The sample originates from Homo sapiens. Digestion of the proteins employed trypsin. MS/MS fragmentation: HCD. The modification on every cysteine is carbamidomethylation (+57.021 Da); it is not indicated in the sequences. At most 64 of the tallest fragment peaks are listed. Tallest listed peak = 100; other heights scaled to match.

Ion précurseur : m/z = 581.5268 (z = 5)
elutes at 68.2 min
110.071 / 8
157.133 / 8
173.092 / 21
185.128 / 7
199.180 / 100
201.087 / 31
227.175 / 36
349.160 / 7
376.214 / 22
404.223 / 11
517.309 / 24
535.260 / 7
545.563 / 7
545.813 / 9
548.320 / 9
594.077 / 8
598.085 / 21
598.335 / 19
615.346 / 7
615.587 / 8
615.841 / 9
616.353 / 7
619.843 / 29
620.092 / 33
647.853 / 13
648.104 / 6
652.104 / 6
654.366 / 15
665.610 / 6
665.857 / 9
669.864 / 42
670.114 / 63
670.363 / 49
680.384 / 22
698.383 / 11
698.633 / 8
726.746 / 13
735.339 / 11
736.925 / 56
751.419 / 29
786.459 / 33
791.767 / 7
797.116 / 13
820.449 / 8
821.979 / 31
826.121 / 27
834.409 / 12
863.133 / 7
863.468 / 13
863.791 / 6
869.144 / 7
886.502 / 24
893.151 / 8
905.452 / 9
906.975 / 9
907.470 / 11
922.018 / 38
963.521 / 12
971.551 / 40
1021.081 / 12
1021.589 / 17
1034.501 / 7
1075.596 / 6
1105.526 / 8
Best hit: LLAESPNHVVAEAVIQRPNIPHLQTR as its M+1 isotope [0.90]
Chemical formula: C128H212N40O37
Bonds covered: 19 of 25
Species: Homo sapiens
Observed mass: 2902.598 Da (M+1 peak)
Residues whose order the peaks leave open: P6-N7, P18-I20, Q24-R26
Labelled peaks:
* 199.180 = a2
* 736.925 = y12++
* 971.551 = y17++
* 922.018 = y16++
* 227.175 = b2
* 786.459 = y13++
* 821.979 = y14++
* 201.087 = internal-AE
* 751.419 = y6
* 826.121 = y22+++
* 886.502 = y15++
* 517.309 = y4
* 680.384 = y11++
* 376.214 = y6++
* 173.092 = internal-AE-CO
* 1021.589 = y18++ isotope
* 654.366 = y5
* 726.746 = y19+++
* 797.116 = y21+++
* 1021.081 = y18++
* 404.223 = y3
* 548.320 = y14+++
* 157.133 = internal-LA-CO
* 110.071 = Imm-H
* 616.353 = y10++
* 185.128 = internal-LA
* 869.144 = y23+++
* 349.160 = internal-PNH
* 1075.596 = y9